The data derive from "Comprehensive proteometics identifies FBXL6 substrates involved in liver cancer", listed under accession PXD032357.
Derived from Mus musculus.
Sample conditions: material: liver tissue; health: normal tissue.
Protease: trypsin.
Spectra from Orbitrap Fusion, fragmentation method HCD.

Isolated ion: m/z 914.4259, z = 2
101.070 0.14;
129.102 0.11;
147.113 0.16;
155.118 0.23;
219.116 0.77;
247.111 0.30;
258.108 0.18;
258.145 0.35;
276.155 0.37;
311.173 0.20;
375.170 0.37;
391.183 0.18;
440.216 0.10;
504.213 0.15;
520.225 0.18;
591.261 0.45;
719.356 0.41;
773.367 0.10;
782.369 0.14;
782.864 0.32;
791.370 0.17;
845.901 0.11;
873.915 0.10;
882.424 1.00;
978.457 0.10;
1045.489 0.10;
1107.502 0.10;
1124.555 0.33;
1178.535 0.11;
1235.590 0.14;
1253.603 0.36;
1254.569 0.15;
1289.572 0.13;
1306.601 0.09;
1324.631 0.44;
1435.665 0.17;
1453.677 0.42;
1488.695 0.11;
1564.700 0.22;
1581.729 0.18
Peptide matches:
1. M(ox)VQEAEK(gg)YKAEDEK, 0.99
Molecular formula: C76H122N20O30S
Monoisotopic mass: 1826.8356 Da
Precursor mass error: +0.9 ppm
Bonds covered: 12 of 13
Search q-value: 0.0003
Source protein: Heat shock cognate 71 kDa protein (Hspa8, P63017)
Protein positions: 518-531
Protein's organism: Mus musculus
Order taken from the database: M1-V2
Interpreted peaks: y1 (147.113) | y2 (276.155) | y3 (391.183) | y4 (520.225) | y5 (591.261) | y6 (719.356) | y7 (882.424) | y8 (1124.555) | y9 (1253.603) | y10 (1324.631) | y11 (1453.677) | y12 (1581.729) | y12++ (791.370) | b2 (247.111) | b3 (375.170) | b4 (504.213) | y1-H2O (129.102) | y2-H2O (258.145) | y9-H2O (1235.590) | y11-H2O (1435.665) | y12-NH3 (1564.700) | y12-H2O++ (782.369) | y12-NH3++ (782.864) | b3-CH4SO (311.173) | b4-CH4SO (440.216) | b8-CH4SO (1045.489) | b12-CH4SO (1488.695) | a2 (219.116) | int QE (258.108) | imm(Q) (101.070)